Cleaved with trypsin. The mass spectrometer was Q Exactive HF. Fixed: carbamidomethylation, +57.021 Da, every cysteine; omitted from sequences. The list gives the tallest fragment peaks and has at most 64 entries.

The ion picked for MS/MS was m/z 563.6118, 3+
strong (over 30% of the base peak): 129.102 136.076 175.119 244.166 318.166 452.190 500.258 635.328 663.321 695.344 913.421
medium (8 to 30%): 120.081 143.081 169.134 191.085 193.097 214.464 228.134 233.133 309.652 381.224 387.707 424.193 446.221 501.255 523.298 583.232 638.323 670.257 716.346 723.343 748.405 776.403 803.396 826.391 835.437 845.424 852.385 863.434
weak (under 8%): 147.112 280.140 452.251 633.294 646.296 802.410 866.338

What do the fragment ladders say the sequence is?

The precursor appears at m/z 563.6118 with charge 3+; its neutral mass is 1687.814 Da.

y series (read from the C-terminus; start 19.018, water plus a proton):
y1 147.112: +128.094 = K
y2 244.166: +97.054 = P
y3 381.224: +137.058 = H
y5 523.298: +142.074 = perhaps A + A
y6 638.323: +115.025 = D
y7 695.344: +57.021 = G
y8 826.391: +131.047 = M
y9 913.421: +87.030 = S
From the last y ion up to MH+: 775.40 = a gap of unknown composition

Beginning at a proton (1.007), read the b ions from the N-terminus:
b 500.258: +499.251 = a gap of unknown composition
b 663.321: +163.063 = Y
b 776.403: +113.082 = L/I
b 863.434: +87.031 = S

Combined: [499.251]YLSMGD[142.074]HPK. These steps give only the mass of each gap. I and L are not distinguished.

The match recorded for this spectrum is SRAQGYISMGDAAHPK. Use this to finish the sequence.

Gap 499.251 -> SRAQG (499.250)
Gap 142.074 -> AA (142.074)
The peptide's calculated mass is 1687.810 Da.

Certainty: confident
Fragment assignments: 129.102 [y1-H2O]; 136.076 [immonium Y]; 143.081 [AA internal]; 147.112 [y1]; 244.166 [y2]; 280.140 [AAH internal]; 381.224 [y3]; 500.258 [b5]; 523.298 [y5]; 635.328 [a6]; 638.323 [y6]; 646.296 [b6-NH3]; 663.321 [b6]; 695.344 [y7]; 723.343 [b14^2]; 748.405 [a7]; 776.403 [b7]; 826.391 [y8]; 835.437 [a8]; 845.424 [b8-H2O]; 863.434 [b8]; 913.421 [y9]